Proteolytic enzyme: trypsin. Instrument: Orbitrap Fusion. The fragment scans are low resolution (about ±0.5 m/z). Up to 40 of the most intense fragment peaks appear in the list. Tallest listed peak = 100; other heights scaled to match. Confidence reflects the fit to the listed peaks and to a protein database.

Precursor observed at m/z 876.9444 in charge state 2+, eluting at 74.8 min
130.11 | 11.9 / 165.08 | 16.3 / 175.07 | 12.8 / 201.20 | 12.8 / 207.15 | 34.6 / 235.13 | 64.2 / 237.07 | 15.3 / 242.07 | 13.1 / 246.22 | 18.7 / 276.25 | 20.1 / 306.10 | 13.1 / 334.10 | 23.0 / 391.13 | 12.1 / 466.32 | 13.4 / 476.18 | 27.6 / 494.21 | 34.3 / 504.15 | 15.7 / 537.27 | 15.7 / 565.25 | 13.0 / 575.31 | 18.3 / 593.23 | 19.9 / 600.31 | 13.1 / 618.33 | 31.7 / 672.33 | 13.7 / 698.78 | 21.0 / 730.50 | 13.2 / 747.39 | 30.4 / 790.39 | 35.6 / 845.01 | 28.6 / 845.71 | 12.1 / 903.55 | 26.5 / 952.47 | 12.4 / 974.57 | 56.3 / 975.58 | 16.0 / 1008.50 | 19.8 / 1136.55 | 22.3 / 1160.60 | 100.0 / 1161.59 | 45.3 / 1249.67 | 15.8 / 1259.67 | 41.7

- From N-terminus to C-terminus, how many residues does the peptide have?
  16 residues in total.

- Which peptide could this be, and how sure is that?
  1. TSAPHVWAIGDVASWR (almost certain, 99%)

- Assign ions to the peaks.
  m/z 1160.60: y(10)
m/z 974.57: y(9)
m/z 1161.59: y(10) isotope
m/z 1259.67: y(11)
m/z 790.39: y(7)
m/z 494.21: b(5)
m/z 618.33: y(5)
m/z 747.39: y(13)++
m/z 476.18: b(5)-H2O
m/z 903.55: y(8)
m/z 698.78: y(12)++
m/z 593.23: b(6)
m/z 575.31: b(6)-H2O
m/z 975.58: y(9) isotope
m/z 466.32: a(5)
m/z 242.07: b(3)-H2O
m/z 600.31: y(5)-H2O
m/z 565.25: a(6)
m/z 175.07: y(1)

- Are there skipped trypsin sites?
  Zero.

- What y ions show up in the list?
  y1, y5, y7, y8, y9, y10, y11, y12 and y13.

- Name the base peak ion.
  The ion y(10) gives the peak at m/z 1160.60; it corresponds to the last 10 residues (WAIGDVASWR), charge 1+.